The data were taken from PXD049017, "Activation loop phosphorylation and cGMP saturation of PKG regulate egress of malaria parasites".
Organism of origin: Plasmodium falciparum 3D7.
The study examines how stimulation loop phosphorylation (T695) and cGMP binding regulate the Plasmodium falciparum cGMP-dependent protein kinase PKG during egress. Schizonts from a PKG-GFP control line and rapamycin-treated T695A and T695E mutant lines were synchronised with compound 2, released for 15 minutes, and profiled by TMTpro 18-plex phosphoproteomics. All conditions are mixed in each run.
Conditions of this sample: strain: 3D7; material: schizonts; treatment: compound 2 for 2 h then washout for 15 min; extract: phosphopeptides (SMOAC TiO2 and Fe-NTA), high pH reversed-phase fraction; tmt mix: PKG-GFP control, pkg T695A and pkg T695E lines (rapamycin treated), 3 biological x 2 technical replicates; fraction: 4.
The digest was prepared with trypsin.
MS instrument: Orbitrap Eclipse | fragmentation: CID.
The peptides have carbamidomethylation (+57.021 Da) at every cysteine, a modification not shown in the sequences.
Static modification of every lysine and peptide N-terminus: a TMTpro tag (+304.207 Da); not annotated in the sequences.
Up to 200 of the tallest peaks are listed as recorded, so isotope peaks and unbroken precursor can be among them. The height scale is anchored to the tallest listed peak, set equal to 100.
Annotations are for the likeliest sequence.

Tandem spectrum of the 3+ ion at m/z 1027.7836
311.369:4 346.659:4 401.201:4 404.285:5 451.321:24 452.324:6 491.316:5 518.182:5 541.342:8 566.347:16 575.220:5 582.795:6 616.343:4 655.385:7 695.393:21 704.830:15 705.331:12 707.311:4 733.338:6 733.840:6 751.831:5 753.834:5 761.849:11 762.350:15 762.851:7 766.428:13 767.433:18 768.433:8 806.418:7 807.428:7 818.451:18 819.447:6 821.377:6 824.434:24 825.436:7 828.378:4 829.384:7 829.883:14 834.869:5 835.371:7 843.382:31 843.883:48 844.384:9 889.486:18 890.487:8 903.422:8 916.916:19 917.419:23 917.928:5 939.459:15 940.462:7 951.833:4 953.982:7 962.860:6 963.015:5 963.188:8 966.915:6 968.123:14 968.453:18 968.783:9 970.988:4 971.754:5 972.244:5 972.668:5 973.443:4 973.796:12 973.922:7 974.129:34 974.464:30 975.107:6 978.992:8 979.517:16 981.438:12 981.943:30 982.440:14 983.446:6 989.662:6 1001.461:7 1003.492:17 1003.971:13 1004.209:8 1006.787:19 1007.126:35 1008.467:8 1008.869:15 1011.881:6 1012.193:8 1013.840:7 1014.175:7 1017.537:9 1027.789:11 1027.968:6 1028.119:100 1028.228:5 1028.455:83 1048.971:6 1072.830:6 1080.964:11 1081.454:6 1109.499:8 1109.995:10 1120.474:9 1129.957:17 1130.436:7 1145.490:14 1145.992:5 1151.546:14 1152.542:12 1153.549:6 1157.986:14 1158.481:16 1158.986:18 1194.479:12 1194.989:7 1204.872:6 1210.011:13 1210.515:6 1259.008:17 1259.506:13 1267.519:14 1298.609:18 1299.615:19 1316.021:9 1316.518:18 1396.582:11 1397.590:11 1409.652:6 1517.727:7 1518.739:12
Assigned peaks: y1 +K (451.321); y2 +D (566.347); y3 +E (695.393); y4 +E (824.434); y5 +D (939.459); y6 +T[Phospho] (1120.474); y8 +FE (1396.582); b1 +V (404.285); b2 +H (541.342); b3 +N (655.385); b4 +Y (818.451); b5 +A (889.486); b6 +Q (1017.537); b7 2+ +M[Oxidation] (582.795); b9 2+ +ED (704.830); b10 2+ +N (761.849); b11 2+ +Y (843.382); b12 2+ +F (916.916); b13 2+ +E (981.438); b18 2+ (1316.021); y4-H2O (806.418); y7-H3PO4 (1151.546); y8-H3PO4 (1298.609); b11-NH3 2+ (834.869); precursor 3+ (1027.789); y1 M+1 (452.324); b9 2+ M+1 (705.331); b10 2+ M+1 (762.350); b10 2+ M+2 (762.851); y4-H2O M+1 (807.428); b4 M+1 (819.447); y4 M+1 (825.436); b11-NH3 2+ M+1 (835.371); b11 2+ M+1 (843.883); b11 2+ M+2 (844.384); b5 M+1 (890.487); b12 2+ M+1 (917.419); b12 2+ M+2 (917.928); y5 M+1 (940.462); y7-H3PO4 M+1 (1152.542); y7-H3PO4 M+2 (1153.549); y8-H3PO4 M+1 (1299.615); b18 2+ M+1 (1316.518); y8 M+1 (1397.590)
Assignment: VHNYAQM[Oxidation]EDNYFET[Phospho]DEEDK
Certainty: 99%
Modifications: oxidation on M7 and phosphorylation on T14
Mass error: +1.5 ppm
Intensity explained: 37%
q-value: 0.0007
Organism: Plasmodium falciparum